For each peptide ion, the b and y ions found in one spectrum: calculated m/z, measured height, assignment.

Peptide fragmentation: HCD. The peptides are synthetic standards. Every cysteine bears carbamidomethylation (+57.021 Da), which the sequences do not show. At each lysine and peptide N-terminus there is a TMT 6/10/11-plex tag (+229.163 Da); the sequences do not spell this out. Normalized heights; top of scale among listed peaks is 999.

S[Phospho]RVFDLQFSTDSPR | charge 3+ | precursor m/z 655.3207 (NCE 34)
Masse 175.119, Int. 629 (y(1)) / Masse 272.172, Int. 160 (y(2)) / Masse 277.138, Int. 60 (b(2)^2+) / Masse 326.673, Int. 50 (b(3)^2+) / Masse 359.204, Int. 999 (y(3))
Masse 400.207, Int. 120 (b(4)^2+) / Masse 457.720, Int. 500 (b(5)^2+) / Masse 474.231, Int. 80 (y(4)) / Masse 514.262, Int. 70 (b(6)^2+) / Masse 575.278, Int. 170 (y(5))
Masse 578.292, Int. 290 (b(7)^2+) / Masse 651.826, Int. 90 (b(8)^2+) / Masse 652.338, Int. 50 (b(3)) / Masse 662.310, Int. 589 (y(6)) / Masse 784.397, Int. 70 (y(13)^2+)
Masse 803.379, Int. 120 (b(11)^2+) / Masse 809.379, Int. 460 (y(7)) / Masse 937.437, Int. 140 (y(8)) / Masse 1050.521, Int. 250 (y(9))

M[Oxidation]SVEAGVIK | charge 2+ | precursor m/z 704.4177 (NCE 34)
Masse 376.276, Int. 999 (y(1)) / Masse 377.206, Int. 250 (b(1)) / Masse 464.238, Int. 110 (b(2)) / Masse 489.360, Int. 539 (y(2)) / Masse 563.306, Int. 110 (b(3))
Masse 588.428, Int. 110 (y(3)) / Masse 645.450, Int. 430 (y(4)) / Masse 692.349, Int. 150 (b(4)) / Masse 716.487, Int. 519 (y(5)) / Masse 763.386, Int. 90 (b(5))
Masse 820.407, Int. 80 (b(6)) / Masse 845.529, Int. 300 (y(6)) / Masse 919.476, Int. 100 (b(7)) / Masse 944.598, Int. 190 (y(7)) / Masse 1031.630, Int. 270 (y(8))

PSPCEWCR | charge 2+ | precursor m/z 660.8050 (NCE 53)
Masse 175.119, Int. 881 (y(1)) / Masse 327.223, Int. 47 (b(1)) / Masse 335.150, Int. 235 (y(2)) / Masse 414.255, Int. 999 (b(2)) / Masse 521.229, Int. 212 (y(3))
Masse 650.271, Int. 59 (y(4)) / Masse 671.338, Int. 165 (b(4)) / Masse 800.381, Int. 71 (b(5)) / Masse 810.302, Int. 47 (y(5)) / Masse 907.355, Int. 47 (y(6))

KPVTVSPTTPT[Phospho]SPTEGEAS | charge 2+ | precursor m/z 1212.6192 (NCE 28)
Masse 587.428, Int. 999 (b(1)) / Masse 685.426, Int. 200 (b(9)^2+) / Masse 690.294, Int. 440 (y(7)) / Masse 777.326, Int. 110 (y(8)) / Masse 783.549, Int. 230 (b(3))
Masse 824.460, Int. 130 (b(11)^2+) / Masse 867.976, Int. 360 (b(12)^2+) / Masse 884.597, Int. 140 (b(4)) / Masse 916.502, Int. 40 (b(13)^2+) / Masse 983.665, Int. 430 (b(5))
Masse 1031.547, Int. 210 (b(15)^2+) / Masse 1055.393, Int. 509 (y(10)) / Masse 1060.058, Int. 100 (b(16)^2+) / Masse 1070.697, Int. 649 (b(6)) / Masse 1124.579, Int. 360 (b(17)^2+)
Masse 1156.441, Int. 70 (y(11)) / Masse 1160.098, Int. 350 (b(18)^2+) / Masse 1268.798, Int. 210 (b(8)) / Masse 1354.541, Int. 170 (y(13)) / Masse 1369.846, Int. 999 (b(9))
Masse 1441.573, Int. 40 (y(14)) / Masse 1647.912, Int. 220 (b(11)) / Masse 1734.944, Int. 480 (b(12))

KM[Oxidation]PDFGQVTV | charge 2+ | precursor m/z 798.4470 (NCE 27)
Masse 219.134, Int. 60 (y(2)) / Masse 318.202, Int. 20 (y(3)) / Masse 547.309, Int. 40 (b(5)^2+) / Masse 575.820, Int. 30 (b(6)^2+) / Masse 587.428, Int. 50 (b(1))
Masse 639.849, Int. 529 (b(7)^2+) / Masse 650.351, Int. 40 (y(6)) / Masse 689.384, Int. 999 (b(8)^2+) / Masse 734.464, Int. 50 (b(2)) / Masse 739.908, Int. 539 (b(9)^2+)
Masse 862.430, Int. 30 (y(8)) / Masse 946.543, Int. 40 (b(4)) / Masse 1093.612, Int. 10 (b(5)) / Masse 1150.633, Int. 20 (b(6)) / Masse 1278.692, Int. 30 (b(7))
Masse 1377.760, Int. 40 (b(8))

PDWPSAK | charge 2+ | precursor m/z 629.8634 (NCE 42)
Masse 327.223, Int. 10 (b(1)) / Masse 376.276, Int. 200 (y(1)) / Masse 442.250, Int. 999 (b(2)) / Masse 447.313, Int. 110 (y(2)) / Masse 534.345, Int. 70 (y(3))
Masse 628.329, Int. 100 (b(3)) / Masse 631.398, Int. 380 (y(4)) / Masse 812.414, Int. 20 (b(5)) / Masse 817.477, Int. 120 (y(5)) / Masse 932.504, Int. 10 (y(6))

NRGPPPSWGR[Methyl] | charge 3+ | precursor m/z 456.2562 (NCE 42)
Masse 189.135, Int. 999 (y(1)) / Masse 246.156, Int. 70 (y(2)) / Masse 250.661, Int. 290 (b(2)^2+) / Masse 279.172, Int. 450 (b(3)^2+) / Masse 327.698, Int. 260 (b(4)^2+)
Masse 344.213, Int. 340 (b(1)) / Masse 357.190, Int. 130 (y(6)^2+) / Masse 376.224, Int. 320 (b(5)^2+) / Masse 424.751, Int. 70 (b(6)^2+) / Masse 432.235, Int. 120 (y(3))
Masse 468.267, Int. 310 (b(7)^2+) / Masse 519.267, Int. 250 (y(4)) / Masse 616.320, Int. 999 (y(5)) / Masse 713.373, Int. 679 (y(6)) / Masse 810.426, Int. 270 (y(7))
Masse 867.447, Int. 210 (y(8)) / Masse 935.526, Int. 80 (b(7))

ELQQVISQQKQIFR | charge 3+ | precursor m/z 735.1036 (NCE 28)
Masse 175.119, Int. 999 (y(1)) / Masse 322.187, Int. 292 (y(2)) / Masse 359.213, Int. 779 (b(1)) / Masse 435.271, Int. 122 (y(3)) / Masse 460.798, Int. 122 (y(5)^2+)
Masse 472.297, Int. 487 (b(2)) / Masse 524.827, Int. 97 (y(6)^2+) / Masse 563.330, Int. 146 (y(4)) / Masse 600.355, Int. 390 (b(3)) / Masse 632.372, Int. 487 (y(8)^2+)
Masse 728.414, Int. 439 (b(4)) / Masse 738.448, Int. 171 (y(10)^2+) / Masse 820.990, Int. 244 (b(10)^2+) / Masse 827.482, Int. 390 (b(5)) / Masse 885.020, Int. 244 (b(11)^2+)
Masse 920.588, Int. 73 (y(5)) / Masse 940.567, Int. 146 (b(6)) / Masse 941.562, Int. 292 (b(12)^2+) / Masse 1015.096, Int. 463 (b(13)^2+) / Masse 1263.737, Int. 73 (y(8))

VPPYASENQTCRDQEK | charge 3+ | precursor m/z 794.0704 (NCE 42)
Masse 329.239, Int. 999 (b(1)) / Masse 376.276, Int. 350 (y(1)) / Masse 426.291, Int. 40 (b(2)) / Masse 505.318, Int. 130 (y(2)) / Masse 532.771, Int. 40 (y(6)^2+)
Masse 633.377, Int. 220 (y(3)) / Masse 647.325, Int. 30 (y(8)^2+) / Masse 686.407, Int. 40 (b(4)) / Masse 704.346, Int. 120 (y(9)^2+) / Masse 748.404, Int. 130 (y(4))
Masse 757.445, Int. 40 (b(5)) / Masse 768.867, Int. 40 (y(10)^2+) / Masse 812.383, Int. 100 (y(11)^2+) / Masse 847.902, Int. 170 (y(12)^2+) / Masse 929.434, Int. 140 (y(13)^2+)
Masse 977.960, Int. 220 (y(14)^2+) / Masse 1026.486, Int. 210 (y(15)^2+)

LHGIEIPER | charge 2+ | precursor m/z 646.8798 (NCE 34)
Masse 175.119, Int. 999 (y(1)) / Masse 304.162, Int. 20 (y(2)) / Masse 325.713, Int. 50 (b(4)^2+) / Masse 343.254, Int. 899 (b(1)) / Masse 390.234, Int. 320 (b(5)^2+)
Masse 401.214, Int. 390 (y(3)) / Masse 446.776, Int. 50 (b(6)^2+) / Masse 475.756, Int. 220 (y(8)^2+) / Masse 480.313, Int. 330 (b(2)) / Masse 495.303, Int. 10 (b(7)^2+)
Masse 514.298, Int. 639 (y(4)) / Masse 537.335, Int. 220 (b(3)) / Masse 559.824, Int. 10 (b(8)^2+) / Masse 643.341, Int. 110 (y(5)) / Masse 650.419, Int. 190 (b(4))
Masse 756.425, Int. 50 (y(6)) / Masse 779.461, Int. 529 (b(5)) / Masse 813.446, Int. 330 (y(7)) / Masse 892.545, Int. 220 (b(6)) / Masse 950.505, Int. 410 (y(8))
Masse 1118.641, Int. 110 (b(8))